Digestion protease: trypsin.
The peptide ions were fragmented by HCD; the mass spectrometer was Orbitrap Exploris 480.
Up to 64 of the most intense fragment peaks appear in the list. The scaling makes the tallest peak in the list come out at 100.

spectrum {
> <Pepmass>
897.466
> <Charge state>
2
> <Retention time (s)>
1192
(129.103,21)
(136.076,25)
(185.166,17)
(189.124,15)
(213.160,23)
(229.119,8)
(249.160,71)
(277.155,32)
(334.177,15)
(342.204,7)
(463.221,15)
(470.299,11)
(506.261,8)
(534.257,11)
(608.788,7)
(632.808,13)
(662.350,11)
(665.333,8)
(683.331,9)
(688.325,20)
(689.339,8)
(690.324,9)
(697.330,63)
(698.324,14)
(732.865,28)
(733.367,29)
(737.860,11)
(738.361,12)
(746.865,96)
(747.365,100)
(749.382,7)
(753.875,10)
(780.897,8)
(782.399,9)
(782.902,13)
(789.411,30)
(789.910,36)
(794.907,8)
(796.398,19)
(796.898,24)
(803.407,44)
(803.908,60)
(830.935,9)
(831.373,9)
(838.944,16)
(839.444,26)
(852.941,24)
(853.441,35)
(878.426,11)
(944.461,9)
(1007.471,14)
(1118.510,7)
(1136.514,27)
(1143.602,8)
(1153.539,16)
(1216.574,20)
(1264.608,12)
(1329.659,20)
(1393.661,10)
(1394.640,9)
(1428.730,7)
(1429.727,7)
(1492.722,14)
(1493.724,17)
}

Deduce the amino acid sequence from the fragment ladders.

Precursor neutral mass is 1792.917 Da (m/z 897.466, charge state 2+).

b series, read from the N-terminus, starting from a proton (1.007):
b2 277.155: +276.148 = a gap consistent with L/I + Y
b3 334.177: +57.022 = G
b4 463.221: +129.044 = E
b5 534.257: +71.036 = A
b6 662.350: +128.093 = K
b7 749.382: +87.032 = S
b8 878.426: +129.044 = E
b9 1007.471: +129.045 = E
b10 1136.514: +129.043 = E
b11 1264.608: +128.094 = K
b12 1393.661: +129.053 = E
b13 1492.722: +99.061 = V
Remaining mass between the last b ion and MH+ - H2O: 283.19 = an unassigned stretch

These steps get as far as {276.148}GEAKSEEEKEV{283.19}, leaving the gaps open.

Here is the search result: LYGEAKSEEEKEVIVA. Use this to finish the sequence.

276.148 Da is LY, whose residues add up to 276.147.
283.19 Da is IVA, whose residues add up to 283.190.
The whole peptide comes to 1792.909 Da, against 1792.917 measured.

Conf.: high, 99%
Fragment assignments: 136.076 Y immonium | 185.166 internal VI-CO | 189.124 y2 | 213.160 internal VI | 229.119 internal EV | 249.160 a2 | 277.155 b2 | 334.177 b3 | 342.204 internal EVI | 463.221 b4 | 470.299 internal KEVI | 506.261 a5 | 534.257 b5 | 632.808 b11^2 | 662.350 b6 | 688.325 b12-H2O^2 | 697.330 b12^2 | 737.860 b13-H2O^2 | 738.361 b13-H2O^2 13C | 746.865 b13^2 | 747.365 b13^2 13C | 749.382 b7 | 803.407 b14^2 | 803.908 b14^2 13C | 852.941 b15^2 | 853.441 b15^2 13C | 878.426 b8 | 1007.471 b9 | 1118.510 b10-H2O | 1136.514 b10 | 1264.608 b11 | 1393.661 b12 | 1492.722 b13 | 1493.724 b13 13C